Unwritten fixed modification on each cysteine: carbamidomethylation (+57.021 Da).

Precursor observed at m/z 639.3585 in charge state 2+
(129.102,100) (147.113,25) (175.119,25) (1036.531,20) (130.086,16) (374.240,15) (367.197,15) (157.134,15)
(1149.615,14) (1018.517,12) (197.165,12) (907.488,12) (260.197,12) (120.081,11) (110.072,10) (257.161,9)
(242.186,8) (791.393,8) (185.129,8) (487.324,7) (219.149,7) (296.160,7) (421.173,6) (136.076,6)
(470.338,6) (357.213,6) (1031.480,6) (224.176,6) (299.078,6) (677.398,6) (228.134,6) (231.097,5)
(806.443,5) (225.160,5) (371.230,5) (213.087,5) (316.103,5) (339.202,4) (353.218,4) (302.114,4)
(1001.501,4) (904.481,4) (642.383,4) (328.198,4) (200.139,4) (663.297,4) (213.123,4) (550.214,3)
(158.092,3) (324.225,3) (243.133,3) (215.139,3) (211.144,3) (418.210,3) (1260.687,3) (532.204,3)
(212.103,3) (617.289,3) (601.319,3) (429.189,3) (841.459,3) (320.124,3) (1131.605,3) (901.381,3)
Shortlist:
1. KLETEW[Trp->Kynurenin]INLK [0.90]
Modified residues: oxidation to kynurenine on W6
Molecular formula: C58H96N14O18
Monoisotopic mass: 1276.7027 Da
Precursor error: -0.2 ppm
Share of listed intensity explained: 58%
Cleavages seen: 9 of 9
Neutral mass: 1276.702 Da
Marked peaks: 129.102 = y1-18; 130.086 = y1-17; 147.113 = y1; 224.176 = b2-18; 225.160 = b2-17; 242.186 = b2; 260.197 = y2; 339.202 = y5^2+; 353.218 = b3-18; 357.213 = y3-17; 371.230 = b3; 374.240 = y3; 418.210 = int W[Trp->Kynurenin]IN; 421.173 = int TEW[Trp->Kynurenin]; 487.324 = y4; 550.214 = int ETEW[Trp->Kynurenin]; 601.319 = b5; 677.398 = y5; 791.393 = b6; 806.443 = y6; 904.481 = b7; 907.488 = y7; 1001.501 = b8-17; 1018.517 = b8; 1036.531 = y8; 1131.605 = b9; 1149.615 = y9

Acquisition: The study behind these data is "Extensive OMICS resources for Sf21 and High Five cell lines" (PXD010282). The study's record names Spodoptera frugiperda and Trichoplusia ni. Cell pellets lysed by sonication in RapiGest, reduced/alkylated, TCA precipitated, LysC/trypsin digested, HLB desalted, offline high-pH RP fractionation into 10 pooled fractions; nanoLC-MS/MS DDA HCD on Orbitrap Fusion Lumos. Experimental condition: strain: Sf21; material: cells; extract: tryptic peptides, high pH reversed-phase prefractionated; method: MaxQuant Andromeda peak list, HCD FTMS. Digestion was done with trypsin. Where isotope peaks gave a fragment's charge, it was converted to its singly charged m/z.